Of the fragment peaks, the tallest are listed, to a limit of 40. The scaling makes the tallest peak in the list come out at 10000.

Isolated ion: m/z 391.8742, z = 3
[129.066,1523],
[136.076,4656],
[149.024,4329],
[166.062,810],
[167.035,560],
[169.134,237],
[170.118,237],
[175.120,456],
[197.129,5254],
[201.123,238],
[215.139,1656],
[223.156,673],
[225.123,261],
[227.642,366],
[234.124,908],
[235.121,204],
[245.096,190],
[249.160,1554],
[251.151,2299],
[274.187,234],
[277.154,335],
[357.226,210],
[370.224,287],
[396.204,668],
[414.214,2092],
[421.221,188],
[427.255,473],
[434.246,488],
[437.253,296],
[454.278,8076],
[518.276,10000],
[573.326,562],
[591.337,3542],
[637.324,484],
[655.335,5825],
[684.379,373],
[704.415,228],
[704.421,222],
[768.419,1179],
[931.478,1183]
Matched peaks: 175.120 y(1) +R; 274.187 y(2) +V; 421.221 y(3) +M(+15.99); 518.276 y(4) +P; 655.335 y(5) +H; 768.419 y(6) +L; 931.478 y(7) +Y; 357.226 y(3)-CH4SO; 454.278 y(4)-CH4SO; 591.337 y(5)-CH4SO; 704.421 y(6)-CH4SO; 225.123 b(2)-H2O; 215.139 a(2); 223.156 LH-CO internal; 235.121 HP internal; 245.096 PM(+15.99) internal; 249.160 IY-CO internal; 251.151 LH internal; 277.154 IY internal; 414.214 YLH internal; 136.076 Y immonium
Match: EIYLHPM(+15.99)VR 0.99
Chemical formula: C53H84N14O14S
Precursor mass error: -0.4 ppm
Intensity explained: 71%
Bonds covered: 7 of 8
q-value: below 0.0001
Precursor neutral mass: 1172.601 Da
Order taken from the database: E1-I2

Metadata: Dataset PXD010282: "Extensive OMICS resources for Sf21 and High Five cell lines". Organisms in this study: Spodoptera frugiperda and Trichoplusia ni. Sample conditions: strain: High Five; material: cells; extract: tryptic peptides, high pH reversed-phase prefractionated; method: MaxQuant Andromeda peak list, HCD FTMS. The digestion used trypsin. Charge deconvolution was applied to those fragments whose charge was readable.